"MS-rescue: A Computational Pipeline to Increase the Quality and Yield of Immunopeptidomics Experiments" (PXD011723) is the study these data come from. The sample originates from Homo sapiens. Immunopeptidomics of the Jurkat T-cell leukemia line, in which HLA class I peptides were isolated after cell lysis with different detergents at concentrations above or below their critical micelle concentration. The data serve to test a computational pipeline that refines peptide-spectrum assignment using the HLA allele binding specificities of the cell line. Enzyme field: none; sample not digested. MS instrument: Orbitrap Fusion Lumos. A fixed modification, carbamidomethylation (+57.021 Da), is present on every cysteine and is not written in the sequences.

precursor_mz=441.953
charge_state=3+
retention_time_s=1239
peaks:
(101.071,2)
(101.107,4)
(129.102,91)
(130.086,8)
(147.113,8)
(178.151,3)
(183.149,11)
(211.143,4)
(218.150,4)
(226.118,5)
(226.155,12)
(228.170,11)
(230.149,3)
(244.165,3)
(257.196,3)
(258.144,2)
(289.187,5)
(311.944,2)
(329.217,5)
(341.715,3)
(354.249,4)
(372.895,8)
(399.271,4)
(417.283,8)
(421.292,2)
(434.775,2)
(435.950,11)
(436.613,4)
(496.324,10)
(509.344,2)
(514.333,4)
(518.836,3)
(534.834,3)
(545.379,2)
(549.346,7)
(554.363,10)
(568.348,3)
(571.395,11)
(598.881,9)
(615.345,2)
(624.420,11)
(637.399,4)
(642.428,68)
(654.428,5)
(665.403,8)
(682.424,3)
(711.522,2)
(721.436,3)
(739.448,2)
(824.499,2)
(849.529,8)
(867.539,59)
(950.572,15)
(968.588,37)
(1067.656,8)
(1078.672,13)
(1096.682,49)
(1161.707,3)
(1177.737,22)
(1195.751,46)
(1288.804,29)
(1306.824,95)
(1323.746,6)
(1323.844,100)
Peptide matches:
#1 KVKTPQPKKAAK 0.99
Modifications: none
Elemental formula: C60H110N18O15
Calculated mass: 1322.8398 Da
Matched intensity: 72%
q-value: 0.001
Source protein: Histone H1.3 (H1-3, P16402)
Location: 177-188
Neutral mass: 1322.837 Da
Peak identities: 147.113 (y1 +K), 218.150 (y2 +A), 289.187 (y3 +A), 417.283 (y4 +K), 545.379 (y5 +K), 642.428 (y6 +P), 867.539 (y8 +PQ), 968.588 (y9 +T), 1096.682 (y10 +K), 1195.751 (y11 +V), 228.170 (b2 +KV), 554.363 (b5 +KTP), 682.424 (b6 +Q), 341.715 (b6++), 1177.737 (b11), 129.102 (y1-H2O), 130.086 (y1-NH3), 399.271 (y4-H2O), 950.572 (y9-H2O), 1078.672 (y10-H2O), 211.143 (b2-NH3), 665.403 (b6-NH3), 101.107 (a1), 654.428 (a6), 435.950 (p-H2O+++), 1323.844 (p), 226.118 (PQ internal), 226.155 (PK internal), 230.149 (KT internal), 257.196 (KK internal), 329.217 (VKT internal), 354.249 (PKK internal), 496.324 (PKKAA internal), 101.071 (immonium Q)